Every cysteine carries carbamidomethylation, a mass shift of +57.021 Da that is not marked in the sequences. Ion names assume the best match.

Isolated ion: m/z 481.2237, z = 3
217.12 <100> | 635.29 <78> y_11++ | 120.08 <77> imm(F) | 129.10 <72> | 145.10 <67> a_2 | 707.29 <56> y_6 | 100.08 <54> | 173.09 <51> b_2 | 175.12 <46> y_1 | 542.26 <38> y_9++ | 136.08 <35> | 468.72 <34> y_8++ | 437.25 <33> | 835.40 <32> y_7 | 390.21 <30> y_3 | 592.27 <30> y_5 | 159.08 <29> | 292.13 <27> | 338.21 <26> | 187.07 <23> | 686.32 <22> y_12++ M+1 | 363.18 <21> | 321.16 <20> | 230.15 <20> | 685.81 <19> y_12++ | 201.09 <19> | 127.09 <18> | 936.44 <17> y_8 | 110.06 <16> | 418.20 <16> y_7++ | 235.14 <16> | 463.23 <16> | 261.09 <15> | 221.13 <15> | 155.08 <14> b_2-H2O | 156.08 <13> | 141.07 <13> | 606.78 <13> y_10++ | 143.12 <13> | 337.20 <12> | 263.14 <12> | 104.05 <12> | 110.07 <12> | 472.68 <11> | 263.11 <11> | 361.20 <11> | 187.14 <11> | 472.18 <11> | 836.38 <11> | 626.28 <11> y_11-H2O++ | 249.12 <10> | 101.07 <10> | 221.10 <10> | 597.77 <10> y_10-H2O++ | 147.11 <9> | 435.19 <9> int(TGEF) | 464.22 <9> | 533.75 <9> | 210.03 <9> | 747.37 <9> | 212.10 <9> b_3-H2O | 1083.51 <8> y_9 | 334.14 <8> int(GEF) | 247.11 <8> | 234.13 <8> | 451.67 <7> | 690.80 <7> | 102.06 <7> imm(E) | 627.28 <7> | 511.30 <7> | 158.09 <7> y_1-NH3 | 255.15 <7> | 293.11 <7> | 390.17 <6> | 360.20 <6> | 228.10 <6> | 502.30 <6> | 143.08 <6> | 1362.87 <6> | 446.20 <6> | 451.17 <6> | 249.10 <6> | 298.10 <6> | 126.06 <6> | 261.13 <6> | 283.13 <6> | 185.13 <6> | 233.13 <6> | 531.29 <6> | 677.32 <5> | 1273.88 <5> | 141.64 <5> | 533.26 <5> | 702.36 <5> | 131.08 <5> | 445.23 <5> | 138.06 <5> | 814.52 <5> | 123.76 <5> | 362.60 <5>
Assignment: ATGEFTKDSDNTR (confidence 99%)
Monoisotopic mass: 1440.6481 Da; From protein: Coatomer subunit beta (AXG93_369s1130, A0A176VSJ2); Location: 707-719; Species: Marchantia polymorpha; Residues whose order the peaks leave open: S9-D10, N11-T12

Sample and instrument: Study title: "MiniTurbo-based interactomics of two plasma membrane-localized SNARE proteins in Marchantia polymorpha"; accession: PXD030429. Sample organism: Marchantia polymorpha. Peptides were produced with trypsin as the protease. Fragmentation: HCD; instrument: Q Exactive.